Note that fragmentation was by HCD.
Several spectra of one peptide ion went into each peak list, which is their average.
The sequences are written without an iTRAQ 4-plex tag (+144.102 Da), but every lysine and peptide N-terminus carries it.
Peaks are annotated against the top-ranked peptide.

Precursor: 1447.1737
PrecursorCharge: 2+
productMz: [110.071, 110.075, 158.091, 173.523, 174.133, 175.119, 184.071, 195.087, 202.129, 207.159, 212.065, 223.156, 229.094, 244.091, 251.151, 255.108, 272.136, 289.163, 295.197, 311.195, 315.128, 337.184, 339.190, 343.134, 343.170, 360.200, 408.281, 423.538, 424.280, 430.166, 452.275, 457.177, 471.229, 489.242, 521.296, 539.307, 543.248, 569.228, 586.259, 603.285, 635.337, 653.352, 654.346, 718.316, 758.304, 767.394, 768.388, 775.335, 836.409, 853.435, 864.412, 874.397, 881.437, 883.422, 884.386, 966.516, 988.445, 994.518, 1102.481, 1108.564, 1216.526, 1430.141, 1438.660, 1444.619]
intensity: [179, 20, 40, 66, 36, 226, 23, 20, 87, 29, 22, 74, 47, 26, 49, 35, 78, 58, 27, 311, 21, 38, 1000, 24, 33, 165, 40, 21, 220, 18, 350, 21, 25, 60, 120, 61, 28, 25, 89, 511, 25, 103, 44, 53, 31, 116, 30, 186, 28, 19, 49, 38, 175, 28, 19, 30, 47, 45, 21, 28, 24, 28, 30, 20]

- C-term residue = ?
  Arginine, i.e. R.

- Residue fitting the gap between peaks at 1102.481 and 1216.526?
  The step is 114.045; asparagine (N) has residue mass 114.043 and matches it.

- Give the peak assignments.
  110.071 (imm. H) | 158.091 (y1-17) | 175.119 (y1) | 202.129 (b1) | 223.156 (int HI-28) | 229.094 (int NN) | 244.091 (int NE) | 251.151 (int HI) | 272.136 (y2-17) | 289.163 (y2) | 311.195 (a2) | 315.128 (int NEA) | 339.190 (b2) | 343.134 (int NNN) | 343.170 (y3-17) | 360.200 (y3) | 424.280 (a3) | 430.166 (int SNNN) | 452.275 (b3) | 457.177 (int NNNN) | 471.229 (y4-18) | 489.242 (y4) | 521.296 (b4-18) | 539.307 (b4) | 586.259 (y5-17) | 603.285 (y5) | 635.337 (b5-18) | 653.352 (b5) | 654.346 (b5 M+1) | 718.316 (y6) | 758.304 (y7-17) | 767.394 (b6) | 768.388 (b6 M+1) | 775.335 (y7) | 853.435 (a7) | 864.412 (b7-17) | 874.397 (y8) | 881.437 (b7) | 884.386 (y16-18^2+) | 966.516 (a8) | 988.445 (y9) | 994.518 (b8) | 1102.481 (y10) | 1108.564 (b9) | 1216.526 (y11) | 1438.660 (p-17^2+) | 1444.619 (y13)

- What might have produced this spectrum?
  GHISNNNINNNINNNNNVGDNEANR
Conf.: 0.99
Other possibilities: none found

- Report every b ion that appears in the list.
  b1, b2, b3, b4, b5, b6, b7, b8 and b9.

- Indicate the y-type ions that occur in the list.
  y1, y2, y3, y4, y5, y6, y7, y8, y9, y10, y11 and y13.

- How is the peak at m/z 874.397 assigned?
  Identity of m/z 874.397: y8 - the last 8 residues (VGDNEANR), charge 1+.